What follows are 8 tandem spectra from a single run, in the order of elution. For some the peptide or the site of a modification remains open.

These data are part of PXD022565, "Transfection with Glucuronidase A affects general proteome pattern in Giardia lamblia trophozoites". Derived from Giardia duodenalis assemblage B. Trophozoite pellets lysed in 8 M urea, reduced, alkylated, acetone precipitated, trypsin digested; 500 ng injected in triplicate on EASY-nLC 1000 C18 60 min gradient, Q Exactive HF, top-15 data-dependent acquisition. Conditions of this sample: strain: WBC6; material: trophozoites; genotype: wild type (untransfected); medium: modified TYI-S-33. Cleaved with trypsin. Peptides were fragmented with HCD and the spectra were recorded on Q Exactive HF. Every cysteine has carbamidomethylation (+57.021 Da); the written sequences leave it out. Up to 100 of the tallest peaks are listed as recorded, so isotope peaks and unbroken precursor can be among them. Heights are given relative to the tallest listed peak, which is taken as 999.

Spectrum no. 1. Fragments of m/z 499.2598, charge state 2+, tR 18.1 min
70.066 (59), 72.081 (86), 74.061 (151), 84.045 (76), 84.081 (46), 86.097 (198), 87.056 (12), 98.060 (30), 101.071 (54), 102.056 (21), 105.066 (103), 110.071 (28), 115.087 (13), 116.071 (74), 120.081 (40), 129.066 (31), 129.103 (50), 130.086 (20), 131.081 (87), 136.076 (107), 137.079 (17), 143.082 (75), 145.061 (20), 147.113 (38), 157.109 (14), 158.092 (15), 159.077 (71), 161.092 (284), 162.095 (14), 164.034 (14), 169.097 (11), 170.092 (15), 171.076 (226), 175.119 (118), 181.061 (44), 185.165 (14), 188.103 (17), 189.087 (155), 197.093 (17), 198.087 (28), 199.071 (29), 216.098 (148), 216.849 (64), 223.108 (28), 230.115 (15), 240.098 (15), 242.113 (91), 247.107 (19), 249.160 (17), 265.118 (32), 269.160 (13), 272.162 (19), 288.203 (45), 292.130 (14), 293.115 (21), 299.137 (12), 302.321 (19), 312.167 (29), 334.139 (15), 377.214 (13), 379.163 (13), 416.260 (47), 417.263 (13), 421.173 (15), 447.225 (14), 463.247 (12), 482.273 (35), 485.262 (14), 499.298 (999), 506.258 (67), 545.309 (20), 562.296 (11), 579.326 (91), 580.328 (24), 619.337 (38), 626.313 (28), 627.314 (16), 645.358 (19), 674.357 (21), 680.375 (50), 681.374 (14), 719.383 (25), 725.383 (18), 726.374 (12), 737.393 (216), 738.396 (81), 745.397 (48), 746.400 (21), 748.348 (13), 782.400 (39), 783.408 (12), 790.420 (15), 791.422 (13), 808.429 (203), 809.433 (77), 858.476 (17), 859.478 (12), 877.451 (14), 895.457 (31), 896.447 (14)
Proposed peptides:
1. TSAGTYQIR picked at isotope +1 (0.99)
PTMs: none
Matched peaks:
m/z 74.061: a1
m/z 84.045: imm. Q-NH3
m/z 86.097: imm. L/I
m/z 101.071: imm. Q
m/z 129.066: internal AG
m/z 131.081: internal SA-CO
m/z 136.076: imm. Y
m/z 137.079: imm. Y isotope
m/z 157.109: y1-H2O
m/z 158.092: y1-NH3
m/z 159.077: internal SA
m/z 161.092: a2
m/z 162.095: a2 isotope
m/z 171.076: b2-H2O
m/z 175.119: y1
m/z 189.087: b2
m/z 198.087: internal SAG-H2O
m/z 216.098: internal SAG
m/z 230.115: internal AGT
m/z 242.113: b3-H2O
m/z 247.107: internal TY-H2O
m/z 265.118: internal TY
m/z 288.203: y2
m/z 292.130: internal YQ
m/z 299.137: b4-H2O
m/z 416.260: y3
m/z 417.263: y3 isotope
m/z 506.258: internal TYQI
m/z 562.296: y4-NH3
m/z 579.326: y4
m/z 580.328: y4 isotope
m/z 680.375: y5
m/z 681.374: y5 isotope
m/z 719.383: y6-H2O
m/z 737.393: y6
m/z 738.396: y6 isotope
m/z 790.420: y7-H2O
m/z 791.422: y7-H2O isotope
m/z 808.429: y7
m/z 809.433: y7 isotope
m/z 877.451: y8-H2O
m/z 895.457: y8

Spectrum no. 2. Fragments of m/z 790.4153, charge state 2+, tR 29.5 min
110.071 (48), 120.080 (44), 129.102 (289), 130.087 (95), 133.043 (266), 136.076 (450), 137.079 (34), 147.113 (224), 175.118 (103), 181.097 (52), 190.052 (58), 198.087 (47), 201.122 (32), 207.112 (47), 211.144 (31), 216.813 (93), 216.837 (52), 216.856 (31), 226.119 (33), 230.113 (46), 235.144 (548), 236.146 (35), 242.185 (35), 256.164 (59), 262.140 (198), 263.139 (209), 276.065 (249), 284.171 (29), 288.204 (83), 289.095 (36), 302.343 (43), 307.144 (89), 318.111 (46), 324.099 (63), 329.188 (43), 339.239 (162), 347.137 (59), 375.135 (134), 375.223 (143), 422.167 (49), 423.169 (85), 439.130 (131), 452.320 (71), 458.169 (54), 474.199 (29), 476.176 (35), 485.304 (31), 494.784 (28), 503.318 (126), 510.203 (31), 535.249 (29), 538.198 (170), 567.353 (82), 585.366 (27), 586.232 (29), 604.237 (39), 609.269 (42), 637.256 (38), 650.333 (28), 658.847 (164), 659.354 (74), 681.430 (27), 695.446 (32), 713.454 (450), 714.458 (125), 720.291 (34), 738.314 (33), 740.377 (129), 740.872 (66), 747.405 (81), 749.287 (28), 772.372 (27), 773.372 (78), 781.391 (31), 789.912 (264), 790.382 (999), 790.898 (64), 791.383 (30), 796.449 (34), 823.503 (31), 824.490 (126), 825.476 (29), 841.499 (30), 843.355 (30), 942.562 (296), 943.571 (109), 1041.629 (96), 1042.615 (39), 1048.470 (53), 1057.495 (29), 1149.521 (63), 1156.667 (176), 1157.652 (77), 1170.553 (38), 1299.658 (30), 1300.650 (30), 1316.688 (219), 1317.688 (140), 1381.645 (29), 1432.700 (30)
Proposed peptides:
1. VYCDVTQPLKIDK picked at isotope +1 (0.99)
PTMs: only the fixed ones
Matched peaks:
m/z 129.102: y1-H2O
m/z 130.087: y1-NH3
m/z 133.043: imm. C(cam)
m/z 136.076: imm. Y
m/z 137.079: imm. Y isotope
m/z 147.113: y1
m/z 201.122: internal VT
m/z 211.144: internal PL
m/z 226.119: internal QP
m/z 230.113: internal TQ
m/z 235.144: a2
m/z 236.146: a2 isotope
m/z 242.185: internal LK
m/z 262.140: y2
m/z 263.139: b2
m/z 276.065: internal CD
m/z 324.099: internal YC
m/z 339.239: internal PLK
m/z 375.135: internal CDV
m/z 375.223: y3
m/z 423.169: b3
m/z 439.130: internal YCD
m/z 452.320: internal PLKI
m/z 485.304: y4-H2O
m/z 503.318: y4
m/z 510.203: a4
m/z 538.198: b4
m/z 567.353: internal PLKID
m/z 658.847: y11^2+
m/z 659.354: y11^2+ isotope
m/z 695.446: y6-H2O
m/z 713.454: y6
m/z 714.458: y6 isotope
m/z 738.314: b6
m/z 740.377: y12^2+
m/z 740.872: y12^2+ isotope
m/z 789.912: p^2+
m/z 823.503: y7-H2O
m/z 824.490: y7-NH3
m/z 942.562: y8
m/z 943.571: y8 isotope
m/z 1041.629: y9
m/z 1156.667: y10
m/z 1300.650: b11-NH3
m/z 1316.688: y11
m/z 1317.688: y11 isotope
m/z 1432.700: b12

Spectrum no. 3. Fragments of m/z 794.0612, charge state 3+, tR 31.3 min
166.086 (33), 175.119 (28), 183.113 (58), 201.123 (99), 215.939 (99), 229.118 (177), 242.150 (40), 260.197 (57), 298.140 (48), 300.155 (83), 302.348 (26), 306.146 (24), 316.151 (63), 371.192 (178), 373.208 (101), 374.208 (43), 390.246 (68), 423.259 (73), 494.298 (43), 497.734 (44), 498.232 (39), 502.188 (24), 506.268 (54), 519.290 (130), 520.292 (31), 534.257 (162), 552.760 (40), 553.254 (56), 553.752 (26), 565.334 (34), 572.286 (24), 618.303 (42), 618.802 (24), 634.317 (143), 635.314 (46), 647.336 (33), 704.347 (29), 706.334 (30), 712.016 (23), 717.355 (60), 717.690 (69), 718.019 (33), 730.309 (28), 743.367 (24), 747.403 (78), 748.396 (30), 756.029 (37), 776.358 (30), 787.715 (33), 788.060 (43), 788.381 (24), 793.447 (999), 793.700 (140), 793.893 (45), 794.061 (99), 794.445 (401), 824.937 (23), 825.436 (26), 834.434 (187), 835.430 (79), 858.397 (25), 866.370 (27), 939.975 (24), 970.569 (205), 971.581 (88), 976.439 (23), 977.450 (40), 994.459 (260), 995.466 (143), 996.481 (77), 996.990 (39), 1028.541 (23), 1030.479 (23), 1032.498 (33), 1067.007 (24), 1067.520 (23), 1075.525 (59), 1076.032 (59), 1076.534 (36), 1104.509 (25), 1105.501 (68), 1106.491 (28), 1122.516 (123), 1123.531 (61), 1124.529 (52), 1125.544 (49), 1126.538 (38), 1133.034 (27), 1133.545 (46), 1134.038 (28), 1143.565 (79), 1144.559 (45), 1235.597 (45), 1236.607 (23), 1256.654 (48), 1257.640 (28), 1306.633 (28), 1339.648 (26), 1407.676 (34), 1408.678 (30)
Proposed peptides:
1. LDSANNDKITALQCSLDESRK picked at isotope +2 (0.99)
PTMs: only the fixed ones
Matched peaks:
m/z 201.123: a2
m/z 229.118: b2
m/z 242.150: internal LQ
m/z 298.140: b3-H2O
m/z 316.151: b3
m/z 390.246: y3
m/z 497.734: y8^2+
m/z 498.232: y8^2+ isotope
m/z 519.290: y4
m/z 520.292: y4 isotope
m/z 552.760: y9-H2O^2+
m/z 553.254: y9-NH3^2+
m/z 553.752: y9-NH3^2+ isotope
m/z 572.286: b11^2+
m/z 618.303: y10^2+
m/z 618.802: y10^2+ isotope
m/z 634.317: y5
m/z 704.347: y12^2+
m/z 717.355: y19^3+
m/z 717.690: y19^3+ isotope
m/z 718.019: y19^3+ 2nd isotope
m/z 730.309: b7
m/z 747.403: y6
m/z 787.715: p-NH3^3+
m/z 824.937: y14^2+
m/z 825.436: y14^2+ isotope
m/z 834.434: y7
m/z 835.430: y7 isotope
m/z 858.397: b8
m/z 976.439: y8-H2O
m/z 977.450: y8-NH3
m/z 994.459: y8
m/z 995.466: y8 isotope
m/z 1067.007: y19-NH3^2+
m/z 1075.525: y19^2+
m/z 1076.032: y19^2+ isotope
m/z 1076.534: y19^2+ 2nd isotope
m/z 1104.509: y9-H2O
m/z 1105.501: y9-NH3
m/z 1122.516: y9
m/z 1133.034: y20^2+
m/z 1133.545: y20^2+ isotope
m/z 1134.038: y20^2+ 2nd isotope
m/z 1143.565: b11
m/z 1144.559: b11 isotope
m/z 1235.597: y10
m/z 1236.607: y10 isotope
m/z 1256.654: b12
m/z 1306.633: y11
m/z 1407.676: y12
m/z 1408.678: y12 isotope

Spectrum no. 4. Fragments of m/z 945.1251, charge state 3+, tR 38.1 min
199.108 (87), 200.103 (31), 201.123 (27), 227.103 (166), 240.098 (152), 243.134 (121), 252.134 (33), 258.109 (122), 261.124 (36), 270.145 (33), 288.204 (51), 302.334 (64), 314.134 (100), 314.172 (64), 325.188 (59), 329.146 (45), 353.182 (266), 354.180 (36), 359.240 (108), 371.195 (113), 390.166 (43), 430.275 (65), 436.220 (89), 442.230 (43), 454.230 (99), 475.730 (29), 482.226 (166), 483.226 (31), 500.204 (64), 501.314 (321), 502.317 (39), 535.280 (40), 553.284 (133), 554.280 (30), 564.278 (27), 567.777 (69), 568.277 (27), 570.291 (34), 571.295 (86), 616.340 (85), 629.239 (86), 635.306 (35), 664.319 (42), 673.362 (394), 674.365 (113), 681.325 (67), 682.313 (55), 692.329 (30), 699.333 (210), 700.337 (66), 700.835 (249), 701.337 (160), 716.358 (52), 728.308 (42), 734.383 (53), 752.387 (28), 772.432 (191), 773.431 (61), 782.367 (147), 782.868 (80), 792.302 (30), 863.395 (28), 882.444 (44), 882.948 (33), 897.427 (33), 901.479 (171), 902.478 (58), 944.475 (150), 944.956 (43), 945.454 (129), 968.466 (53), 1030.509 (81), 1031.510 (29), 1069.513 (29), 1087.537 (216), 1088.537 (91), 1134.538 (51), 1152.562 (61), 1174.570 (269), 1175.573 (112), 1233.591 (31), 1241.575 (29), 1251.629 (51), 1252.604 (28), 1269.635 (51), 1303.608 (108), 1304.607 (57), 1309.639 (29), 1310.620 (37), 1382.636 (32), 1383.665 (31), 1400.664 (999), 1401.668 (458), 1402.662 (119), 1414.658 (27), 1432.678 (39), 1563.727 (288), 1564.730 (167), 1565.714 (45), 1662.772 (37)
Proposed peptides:
1. EQLEAQPTATTVYPESGEEVGDAAALR picked at isotope +1 (0.99)
PTMs: none
Matched peaks:
m/z 199.108: internal PT
m/z 200.103: internal AQ
m/z 201.123: internal TV
m/z 227.103: internal PE
m/z 240.098: b2-H2O
m/z 243.134: internal LE
m/z 252.134: internal PTA-H2O
m/z 258.109: b2
m/z 261.124: internal YP
m/z 270.145: internal PTA
m/z 288.204: y2
m/z 314.134: internal PES
m/z 314.172: internal LEA
m/z 329.146: internal EAQ
m/z 353.182: b3-H2O
m/z 359.240: y3
m/z 371.195: b3
m/z 390.166: internal YPE
m/z 430.275: y4
m/z 442.230: y9-H2O^2+
m/z 482.226: b4-H2O
m/z 483.226: b4-H2O isotope
m/z 501.314: y5
m/z 502.317: y5 isotope
m/z 616.340: y6
m/z 629.239: internal PESGEE
m/z 673.362: y7
m/z 674.365: y7 isotope
m/z 681.325: b6-H2O
m/z 682.313: b6-NH3
m/z 692.329: y14-NH3^2+
m/z 699.333: b6
m/z 700.337: b6 isotope
m/z 700.835: y14^2+
m/z 701.337: y14^2+ isotope
m/z 772.432: y8
m/z 773.431: y8 isotope
m/z 782.367: y15^2+
m/z 782.868: y15^2+ isotope
m/z 897.427: b8
m/z 901.479: y9
m/z 902.478: y9 isotope
m/z 968.466: b9
m/z 1030.509: y10
m/z 1031.510: y10 isotope
m/z 1069.513: b10
m/z 1087.537: y11
m/z 1088.537: y11 isotope
m/z 1152.562: b11-H2O
m/z 1174.570: y12
m/z 1175.573: y12 isotope
m/z 1251.629: b12-H2O
m/z 1252.604: b12-NH3
m/z 1269.635: b12
m/z 1303.608: y13
m/z 1304.607: y13 isotope
m/z 1382.636: y14-H2O
m/z 1400.664: y14
m/z 1401.668: y14 isotope
m/z 1402.662: y14 2nd isotope
m/z 1432.678: b13
m/z 1563.727: y15
m/z 1564.730: y15 isotope
m/z 1662.772: y16

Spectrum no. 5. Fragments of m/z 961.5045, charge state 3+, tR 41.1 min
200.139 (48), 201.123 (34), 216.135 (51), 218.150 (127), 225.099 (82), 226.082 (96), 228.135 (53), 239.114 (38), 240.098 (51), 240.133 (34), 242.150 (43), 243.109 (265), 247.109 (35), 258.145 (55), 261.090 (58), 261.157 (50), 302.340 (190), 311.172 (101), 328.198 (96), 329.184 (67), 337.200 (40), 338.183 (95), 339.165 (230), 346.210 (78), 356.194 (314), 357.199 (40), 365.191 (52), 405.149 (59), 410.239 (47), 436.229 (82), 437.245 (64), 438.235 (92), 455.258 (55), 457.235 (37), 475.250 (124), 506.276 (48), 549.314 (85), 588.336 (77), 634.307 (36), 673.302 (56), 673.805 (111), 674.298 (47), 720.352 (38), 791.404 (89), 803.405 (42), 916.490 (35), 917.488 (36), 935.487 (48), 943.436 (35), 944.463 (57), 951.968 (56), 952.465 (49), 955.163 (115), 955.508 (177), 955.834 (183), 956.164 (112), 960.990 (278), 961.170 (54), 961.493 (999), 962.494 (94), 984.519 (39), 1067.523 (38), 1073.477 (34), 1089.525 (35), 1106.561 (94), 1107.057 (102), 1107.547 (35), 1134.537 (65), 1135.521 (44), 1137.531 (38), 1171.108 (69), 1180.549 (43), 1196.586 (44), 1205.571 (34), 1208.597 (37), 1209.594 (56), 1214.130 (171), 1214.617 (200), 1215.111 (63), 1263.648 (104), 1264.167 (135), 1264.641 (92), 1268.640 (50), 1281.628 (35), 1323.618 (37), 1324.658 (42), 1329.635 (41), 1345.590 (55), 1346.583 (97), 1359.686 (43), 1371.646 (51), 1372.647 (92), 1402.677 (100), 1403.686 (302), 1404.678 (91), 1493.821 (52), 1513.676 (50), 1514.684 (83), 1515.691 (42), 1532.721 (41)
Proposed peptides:
1. QNIVSKDEVLNALQDQNREVIEQAK picked at isotope +1 (0.55)
2. QNIVSKDEVLN[Deamidated]ALQDQNREVIEQAK (0.15)
3. QNIVSKDEVLNALQDQN[Deamidated]REVIEQAK (0.05)
4. QNIVSKDEVLNALQDQ[Deamidated]NREVIEQAK (0.05)
Deamidation and a 13C precursor both add about 1 Da.
Matched peaks, assuming the first:
m/z 200.139: y2-H2O
m/z 201.123: y2-NH3
m/z 218.150: y2
m/z 225.099: b2-H2O
m/z 226.082: b2-NH3
m/z 243.109: b2
m/z 328.198: a3
m/z 329.184: y3-NH3
m/z 338.183: b3-H2O
m/z 339.165: b3-NH3
m/z 346.210: y3
m/z 356.194: b3
m/z 357.199: b3 isotope
m/z 437.245: b4-H2O
m/z 438.235: b4-NH3
m/z 455.258: b4
m/z 457.235: y4-H2O
m/z 475.250: y4
m/z 588.336: y5
m/z 955.163: p-H2O^3+
m/z 961.170: p^3+
m/z 984.519: y17^2+
m/z 1089.525: b19-NH3^2+
m/z 1106.561: y19^2+
m/z 1107.057: y19^2+ isotope
m/z 1214.130: y21^2+
m/z 1263.648: y22^2+
m/z 1268.640: b22^2+
m/z 1359.686: b24-NH3^2+

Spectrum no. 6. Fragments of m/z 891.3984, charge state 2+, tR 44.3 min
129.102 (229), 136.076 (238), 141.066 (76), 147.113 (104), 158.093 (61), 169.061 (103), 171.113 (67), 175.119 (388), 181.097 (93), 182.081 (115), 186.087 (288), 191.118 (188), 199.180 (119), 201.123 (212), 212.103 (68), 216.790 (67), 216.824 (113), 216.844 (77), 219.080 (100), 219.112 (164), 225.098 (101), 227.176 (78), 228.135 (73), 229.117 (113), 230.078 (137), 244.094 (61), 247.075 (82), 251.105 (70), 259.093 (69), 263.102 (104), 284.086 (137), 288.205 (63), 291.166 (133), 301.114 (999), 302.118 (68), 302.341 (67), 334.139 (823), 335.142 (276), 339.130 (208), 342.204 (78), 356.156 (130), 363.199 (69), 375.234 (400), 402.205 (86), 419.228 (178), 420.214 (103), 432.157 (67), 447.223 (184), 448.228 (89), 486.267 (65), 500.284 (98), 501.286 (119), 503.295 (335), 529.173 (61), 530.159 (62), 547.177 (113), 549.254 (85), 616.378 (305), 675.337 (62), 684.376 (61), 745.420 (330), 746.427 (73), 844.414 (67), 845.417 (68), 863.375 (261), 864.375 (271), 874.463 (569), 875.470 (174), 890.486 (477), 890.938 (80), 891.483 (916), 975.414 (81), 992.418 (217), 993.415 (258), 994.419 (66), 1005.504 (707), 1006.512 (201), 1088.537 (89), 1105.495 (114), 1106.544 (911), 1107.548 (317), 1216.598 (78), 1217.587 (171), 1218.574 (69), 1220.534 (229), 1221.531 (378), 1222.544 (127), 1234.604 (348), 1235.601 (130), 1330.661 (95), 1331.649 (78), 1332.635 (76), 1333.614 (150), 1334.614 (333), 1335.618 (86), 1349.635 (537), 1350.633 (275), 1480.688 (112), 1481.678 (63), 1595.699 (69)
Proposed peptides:
1. ANDMDQTMEELQSLR picked at isotope +1 (0.99)
PTMs: none
Matched peaks:
m/z 158.093: a2
m/z 169.061: b2-NH3
m/z 175.119: y1
m/z 186.087: b2
m/z 201.123: internal SL
m/z 219.080: internal DM-CO
m/z 230.078: internal ND
m/z 244.094: internal DQ
m/z 247.075: internal DM
m/z 259.093: internal EE
m/z 284.086: b3-NH3
m/z 288.205: y2
m/z 301.114: b3
m/z 302.118: b3 isotope
m/z 375.234: y3
m/z 432.157: b4
m/z 486.267: y4-NH3
m/z 503.295: y4
m/z 529.173: b5-H2O
m/z 530.159: b5-NH3
m/z 547.177: b5
m/z 616.378: y5
m/z 745.420: y6
m/z 746.427: y6 isotope
m/z 874.463: y7
m/z 875.470: y7 isotope
m/z 1005.504: y8
m/z 1006.512: y8 isotope
m/z 1088.537: y9-H2O
m/z 1106.544: y9
m/z 1107.548: y9 isotope
m/z 1216.598: y10-H2O
m/z 1217.587: y10-NH3
m/z 1234.604: y10
m/z 1235.601: y10 isotope
m/z 1349.635: y11
m/z 1350.633: y11 isotope
m/z 1480.688: y12
m/z 1595.699: y13

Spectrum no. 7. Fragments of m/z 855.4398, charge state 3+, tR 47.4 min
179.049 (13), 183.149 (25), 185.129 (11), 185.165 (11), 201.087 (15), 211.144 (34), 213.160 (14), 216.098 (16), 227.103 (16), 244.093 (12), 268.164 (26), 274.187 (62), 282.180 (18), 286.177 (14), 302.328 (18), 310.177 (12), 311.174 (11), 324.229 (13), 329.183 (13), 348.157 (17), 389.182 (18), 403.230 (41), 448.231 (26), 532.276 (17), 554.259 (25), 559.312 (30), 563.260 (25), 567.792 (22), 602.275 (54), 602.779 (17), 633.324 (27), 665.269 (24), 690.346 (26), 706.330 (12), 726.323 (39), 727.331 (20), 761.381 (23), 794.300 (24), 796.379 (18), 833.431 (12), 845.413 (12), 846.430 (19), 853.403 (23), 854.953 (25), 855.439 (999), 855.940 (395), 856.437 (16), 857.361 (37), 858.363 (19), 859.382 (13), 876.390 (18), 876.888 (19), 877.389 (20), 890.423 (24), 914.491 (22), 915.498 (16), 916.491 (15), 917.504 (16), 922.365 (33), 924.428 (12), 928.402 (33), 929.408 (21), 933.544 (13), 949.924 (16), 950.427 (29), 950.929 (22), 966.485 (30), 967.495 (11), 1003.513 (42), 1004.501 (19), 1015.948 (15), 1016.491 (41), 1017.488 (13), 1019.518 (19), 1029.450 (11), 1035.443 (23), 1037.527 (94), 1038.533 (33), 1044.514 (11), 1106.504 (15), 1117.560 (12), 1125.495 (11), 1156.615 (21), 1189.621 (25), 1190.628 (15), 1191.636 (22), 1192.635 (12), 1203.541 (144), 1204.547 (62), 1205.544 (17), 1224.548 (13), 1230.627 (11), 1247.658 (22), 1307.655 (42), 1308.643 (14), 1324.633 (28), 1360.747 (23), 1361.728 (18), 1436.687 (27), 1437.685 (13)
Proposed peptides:
1. LSEAHSVELAPLLPALQECTNDR picked at isotope +1 (0.90)
PTMs: only the fixed ones
Matched peaks:
m/z 282.180: internal LAP
m/z 324.229: internal PLL
m/z 567.792: b11^2+
m/z 602.275: y10^2+
m/z 602.779: y10^2+ isotope
m/z 665.269: y5
m/z 794.300: y6
m/z 853.403: b8
m/z 922.365: y7
m/z 966.485: b9
m/z 967.495: b9 isotope
m/z 1004.501: y18-H2O^2+
m/z 1019.518: b10-H2O
m/z 1035.443: y8
m/z 1037.527: b10
m/z 1038.533: b10 isotope
m/z 1106.504: y9
m/z 1117.560: y20^2+
m/z 1203.541: y10
m/z 1204.547: y10 isotope
m/z 1205.544: y10 2nd isotope
m/z 1247.658: b12
m/z 1360.747: b13

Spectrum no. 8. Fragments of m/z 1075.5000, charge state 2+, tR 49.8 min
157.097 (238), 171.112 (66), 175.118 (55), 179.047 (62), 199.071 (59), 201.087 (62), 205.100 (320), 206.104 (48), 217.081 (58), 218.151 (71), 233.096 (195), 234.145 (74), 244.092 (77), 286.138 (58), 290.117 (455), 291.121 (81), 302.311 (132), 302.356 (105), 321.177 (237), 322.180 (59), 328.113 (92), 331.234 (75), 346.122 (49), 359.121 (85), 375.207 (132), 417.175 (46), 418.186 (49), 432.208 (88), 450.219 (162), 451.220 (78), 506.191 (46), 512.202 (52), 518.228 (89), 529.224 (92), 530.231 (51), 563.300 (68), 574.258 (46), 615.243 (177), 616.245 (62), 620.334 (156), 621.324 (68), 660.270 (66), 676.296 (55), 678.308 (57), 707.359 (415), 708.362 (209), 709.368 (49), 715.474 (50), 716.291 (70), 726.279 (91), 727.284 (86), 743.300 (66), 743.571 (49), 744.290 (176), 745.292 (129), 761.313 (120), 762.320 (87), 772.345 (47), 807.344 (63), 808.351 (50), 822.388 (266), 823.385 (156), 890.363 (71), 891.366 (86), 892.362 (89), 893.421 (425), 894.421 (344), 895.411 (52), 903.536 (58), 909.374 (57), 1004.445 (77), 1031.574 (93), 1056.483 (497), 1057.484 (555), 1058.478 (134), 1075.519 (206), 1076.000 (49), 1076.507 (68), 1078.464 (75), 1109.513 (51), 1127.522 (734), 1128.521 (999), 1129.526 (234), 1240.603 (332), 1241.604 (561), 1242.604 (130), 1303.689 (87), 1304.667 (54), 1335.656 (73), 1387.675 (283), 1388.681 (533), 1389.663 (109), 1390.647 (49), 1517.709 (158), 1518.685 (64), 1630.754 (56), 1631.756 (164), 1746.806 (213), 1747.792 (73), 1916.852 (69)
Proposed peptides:
1. TMGLDNEFIAYADSGLESSK picked at isotope +2 (0.99)
PTMs: none
Matched peaks:
m/z 171.112: internal GL
m/z 199.071: internal ES-H2O
m/z 205.100: a2
m/z 206.104: a2 isotope
m/z 217.081: internal ES
m/z 233.096: b2
m/z 234.145: y2
m/z 244.092: internal NE
m/z 286.138: internal GLD
m/z 290.117: b3
m/z 291.121: b3 isotope
m/z 321.177: y3
m/z 322.180: y3 isotope
m/z 359.121: internal DNE
m/z 432.208: y4-H2O
m/z 450.219: y4
m/z 451.220: y4 isotope
m/z 506.191: internal DNEF
m/z 518.228: b5
m/z 563.300: y5
m/z 615.243: b6-NH3
m/z 616.245: b6-NH3 isotope
m/z 707.359: y7
m/z 708.362: y7 isotope
m/z 709.368: y7 2nd isotope
m/z 743.300: b7-H2O
m/z 744.290: b7-NH3
m/z 745.292: b7-NH3 isotope
m/z 761.313: b7
m/z 762.320: b7 isotope
m/z 822.388: y8
m/z 823.385: y8 isotope
m/z 890.363: b8-H2O
m/z 891.366: b8-NH3
m/z 892.362: b8-NH3 isotope
m/z 893.421: y9
m/z 894.421: y9 isotope
m/z 1004.445: b9-NH3
m/z 1056.483: y10
m/z 1057.484: y10 isotope
m/z 1109.513: y11-H2O
m/z 1127.522: y11
m/z 1128.521: y11 isotope
m/z 1129.526: y11 2nd isotope
m/z 1240.603: y12
m/z 1241.604: y12 isotope
m/z 1242.604: y12 2nd isotope
m/z 1387.675: y13
m/z 1388.681: y13 isotope
m/z 1630.754: y15
m/z 1631.756: y15 isotope